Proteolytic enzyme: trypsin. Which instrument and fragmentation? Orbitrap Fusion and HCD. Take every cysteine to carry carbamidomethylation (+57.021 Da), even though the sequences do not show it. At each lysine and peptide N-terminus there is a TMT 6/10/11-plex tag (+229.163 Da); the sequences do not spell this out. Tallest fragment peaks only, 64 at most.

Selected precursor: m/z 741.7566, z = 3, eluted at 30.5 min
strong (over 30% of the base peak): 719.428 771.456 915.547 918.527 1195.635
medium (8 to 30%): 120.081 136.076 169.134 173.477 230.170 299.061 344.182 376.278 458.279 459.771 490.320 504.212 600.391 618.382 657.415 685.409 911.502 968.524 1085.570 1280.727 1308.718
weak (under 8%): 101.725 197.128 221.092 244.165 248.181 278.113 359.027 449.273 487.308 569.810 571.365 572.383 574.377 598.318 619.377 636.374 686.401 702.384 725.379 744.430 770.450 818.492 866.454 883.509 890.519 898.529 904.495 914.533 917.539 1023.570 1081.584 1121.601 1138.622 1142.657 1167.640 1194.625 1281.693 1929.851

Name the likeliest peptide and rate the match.
GVTIGNFYGGIPVTQNK [99%]

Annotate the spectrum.
376.278 y1+, 490.320 y2+, 618.382 y3+, 719.428 y4+, 818.492 y5+, 915.547 y6+, 458.279 y6++, 1142.657 y9+, 487.308 b3+, 600.391 b4+, 657.415 b5+, 771.456 b6+, 918.527 b7+, 1081.584 b8+, 1138.622 b9+, 1195.635 b10+, 1308.718 b11+, 898.529 y6-NH3+, 449.273 y6-H2O++, 1121.601 b9-NH3+, 1167.640 a10+, 1280.727 a11+, 169.134 PV-CO internal, 197.128 PV internal, 221.092 YG internal, 278.113 YGG internal, 120.081 F immonium, 136.076 Y immonium, 230.170 intact tag

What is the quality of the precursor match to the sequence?
From the calculated m/z, 741.7561, an error of +0.7 ppm follows.